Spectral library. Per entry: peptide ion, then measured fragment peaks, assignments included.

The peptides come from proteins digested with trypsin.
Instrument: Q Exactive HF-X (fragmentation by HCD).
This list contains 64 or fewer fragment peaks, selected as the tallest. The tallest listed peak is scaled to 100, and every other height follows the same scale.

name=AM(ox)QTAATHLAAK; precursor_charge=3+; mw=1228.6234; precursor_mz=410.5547
M/Z | RA | Annotation
:--- | :--- | :---
101.073 | 15 | imm. Q
110.073 | 54 | imm. H
120.082 | 14 | 
127.089 | 16 | 
129.104 | 53 | y1-H2O
130.088 | 26 | y1-NH3
136.065 | 11 | 
136.078 | 37 | 
138.057 | 100 | 
145.099 | 10 | y3++
147.115 | 31 | y1
155.084 | 25 | b2-CH4SO
173.094 | 7 | 
175.121 | 9 | 
183.115 | 41 | 
187.111 | 9 | 
201.126 | 17 | y2-NH3
202.056 | 31 | 
218.153 | 9 | y2
219.083 | 21 | b2
235.147 | 11 | 
270.172 | 8 | y5++
276.104 | 8 | 
283.145 | 10 | b3-CH4SO
289.191 | 18 | y3
291.000 | 30 | 
300.913 | 16 | 
300.955 | 23 | 
320.693 | 7 | y6++
330.669 | 7 | 
331.169 | 9 | 
356.217 | 11 | y7++
365.542 | 15 | 
375.196 | 7 | 
375.532 | 8 | 
385.694 | 10 | 
386.188 | 13 | 
386.877 | 8 | y11+++
389.220 | 31 | prec-CH4SO+++
391.736 | 12 | y8++
402.278 | 17 | y4
417.350 | 17 | 
432.220 | 9 | 
434.698 | 11 | 
439.242 | 7 | 
442.259 | 10 | y9++
443.208 | 18 | 
451.720 | 43 | 
474.752 | 11 | 
488.774 | 16 | 
492.743 | 9 | 
497.287 | 29 | y10-H2O++
497.779 | 38 | y10-NH3++
501.256 | 23 | 
523.268 | 21 | 
539.339 | 15 | y5
559.290 | 11 | 
564.811 | 17 | 
593.281 | 8 | 
640.389 | 13 | y6
660.329 | 17 | 
711.422 | 18 | y7
740.413 | 12 | 
782.464 | 13 | y8
$$$$
ID confidence: very strong

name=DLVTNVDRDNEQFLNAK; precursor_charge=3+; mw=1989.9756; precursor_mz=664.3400
M/Z | RA | Annotation
:--- | :--- | :---
110.073 | 9 | 
120.082 | 18 | imm. F
129.104 | 32 | y1-H2O
130.088 | 14 | y1-NH3
136.077 | 43 | 
147.115 | 35 | y1
157.099 | 22 | 
159.115 | 17 | 
175.121 | 64 | 
185.095 | 27 | 
199.183 | 69 | 
201.126 | 100 | a2
204.137 | 15 | 
218.153 | 9 | y2
227.178 | 20 | 
228.137 | 10 | 
229.121 | 76 | b2
235.110 | 12 | 
238.121 | 10 | 
256.132 | 50 | 
260.200 | 17 | 
315.170 | 9 | y3-NH3
319.166 | 11 | 
320.164 | 16 | 
328.191 | 11 | b3
332.198 | 13 | y3
341.222 | 16 | 
349.191 | 21 | 
365.190 | 19 | 
369.217 | 12 | 
377.185 | 48 | 
388.188 | 21 | 
432.253 | 12 | 
448.261 | 35 | 
476.255 | 43 | 
480.216 | 15 | 
490.273 | 15 | 
549.757 | 8 | 
561.347 | 16 | 
563.293 | 16 | 
589.342 | 28 | 
621.342 | 12 | 
621.802 | 20 | 
630.335 | 10 | 
646.366 | 11 | 
647.363 | 14 | 
648.346 | 25 | 
675.333 | 11 | y11++
676.380 | 19 | 
700.305 | 21 | 
724.866 | 10 | y12++
781.890 | 22 | y13++
802.463 | 8 | 
832.415 | 66 | y14++
847.376 | 22 | 
881.950 | 30 | y15++
935.447 | 10 | 
961.420 | 42 | 
1074.504 | 21 | 
1098.510 | 16 | 
1099.495 | 12 | 
1101.558 | 51 | 
1145.541 | 19 | 
1213.536 | 13 | 
$$$$
ID confidence: very strong

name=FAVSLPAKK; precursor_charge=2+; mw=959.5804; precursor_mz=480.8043
M/Z | RA | Annotation
:--- | :--- | :---
101.072 | 7 | 
102.057 | 14 | 
110.073 | 22 | 
120.082 | 100 | imm. F
129.104 | 32 | y1-H2O
130.088 | 10 | y1-NH3
136.078 | 57 | 
141.068 | 12 | 
143.120 | 19 | 
147.115 | 15 | y1
159.078 | 10 | 
166.063 | 10 | 
171.115 | 6 | 
175.121 | 28 | 
185.167 | 41 | 
187.074 | 8 | 
191.120 | 52 | a2
213.163 | 11 | 
215.141 | 7 | 
216.101 | 11 | 
218.153 | 11 | 
219.116 | 58 | b2
234.127 | 7 | 
237.139 | 7 | 
244.168 | 7 | 
251.153 | 28 | 
275.212 | 7 | y2
288.207 | 25 | 
297.196 | 23 | internal-PAK
300.933 | 6 | 
350.223 | 35 | 
361.187 | 36 | 
367.240 | 8 | 
368.198 | 7 | 
371.750 | 9 | y7++
443.303 | 45 | y4
449.292 | 24 | 
453.287 | 6 | 
462.236 | 52 | 
474.274 | 6 | 
548.287 | 6 | 
556.392 | 10 | y5
562.377 | 9 | 
571.301 | 23 | 
573.267 | 9 | 
591.283 | 11 | 
619.402 | 8 | 
631.404 | 7 | 
633.326 | 14 | 
643.422 | 43 | y6
669.339 | 13 | 
706.298 | 8 | 
734.363 | 9 | 
742.491 | 44 | y7
744.366 | 15 | 
744.506 | 8 | 
748.354 | 51 | 
782.426 | 7 | 
790.333 | 9 | 
813.533 | 15 | y8
834.435 | 7 | 
847.431 | 14 | 
848.456 | 6 | 
862.432 | 15 | 
$$$$
ID confidence: very strong